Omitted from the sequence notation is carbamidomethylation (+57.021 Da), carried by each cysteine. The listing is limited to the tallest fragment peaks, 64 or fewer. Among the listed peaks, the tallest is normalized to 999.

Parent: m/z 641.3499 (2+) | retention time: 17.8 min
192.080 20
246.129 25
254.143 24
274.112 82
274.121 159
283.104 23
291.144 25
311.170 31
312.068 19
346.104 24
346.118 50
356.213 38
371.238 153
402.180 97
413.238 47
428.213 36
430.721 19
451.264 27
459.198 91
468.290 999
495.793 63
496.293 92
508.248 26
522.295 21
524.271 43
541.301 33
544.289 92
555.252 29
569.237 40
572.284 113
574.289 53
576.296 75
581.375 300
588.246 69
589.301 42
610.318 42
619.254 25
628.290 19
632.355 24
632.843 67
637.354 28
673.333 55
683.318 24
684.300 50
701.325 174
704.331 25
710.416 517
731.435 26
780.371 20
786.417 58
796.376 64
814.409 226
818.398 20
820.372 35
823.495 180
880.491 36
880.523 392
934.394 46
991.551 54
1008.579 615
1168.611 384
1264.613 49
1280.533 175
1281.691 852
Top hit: LCQGLELPPVR
Assignment confidence: 0.99
Close rivals: none found
Mods: only the fixed ones
Molecular formula: C56H96N16O16S
Measured neutral mass: 1280.685 Da
Order not fixed by the main ion series: P9-R11
Labelled peaks: y4 at 468.290, prec at 1281.691, y9 at 1008.579, y6 at 710.416, y8 at 880.523, y10 at 1168.611, y5 at 581.375, b7 at 814.409, y7 at 823.495, b6 at 701.325, b2 at 274.121, y3 at 371.238, b5 at 572.284, b3 at 402.180, a5 at 544.289, b4 at 459.198, y10-NH3²⁺ at 576.296, prec-NH3²⁺ at 632.843, y9-H2O²⁺ at 495.793, a7 at 786.417, a6 at 673.333, y9-NH3 at 991.551, b6-NH3 at 684.300, internal CQG at 346.118, internal GLEL at 413.238, internal QGLE at 428.213, b5-NH3 at 555.252, y4-NH3 at 451.264, a2 at 246.129, b6-H2O at 683.318

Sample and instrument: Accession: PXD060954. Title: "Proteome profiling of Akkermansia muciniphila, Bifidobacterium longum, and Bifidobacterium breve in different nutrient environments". Species: Akkermansia muciniphila ATCC BAA-835. Sample details: strain: ATCC BAA-835; treatment: monoculture; medium: BHI base medium; material: cell pellet; time: 24 h. The digestion used trypsin. These spectra were measured on timsTOF Pro.